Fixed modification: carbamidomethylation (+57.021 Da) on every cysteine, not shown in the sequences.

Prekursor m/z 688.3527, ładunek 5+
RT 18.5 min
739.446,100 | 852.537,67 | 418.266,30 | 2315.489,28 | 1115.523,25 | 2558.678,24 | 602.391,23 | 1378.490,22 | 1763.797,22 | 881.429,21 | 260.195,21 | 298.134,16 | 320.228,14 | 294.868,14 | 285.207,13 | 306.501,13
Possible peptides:
1) QVEFHTGVYANLHNALYSNANNQIHAISALK | 60%
Marked peaks:
739.446,100 "y7" | 852.537,67 "y8" | 418.266,30 "y4" | 2315.489,28 "?" | 1115.523,25 "b20 2+" | 2558.678,24 "?" | 602.391,23 "y6" | 1378.490,22 "?" | 1763.797,22 "?" | 881.429,21 "b8-NH3" | 260.195,21 "y2" | 298.134,16 "?" | 320.228,14 "?" | 294.868,14 "?" | 285.207,13 "?" | 306.501,13 "?"

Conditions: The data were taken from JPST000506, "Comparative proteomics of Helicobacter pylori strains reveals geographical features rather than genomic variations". The sample: organism: Helicobacter pylori. Peptides were produced with trypsin as the protease.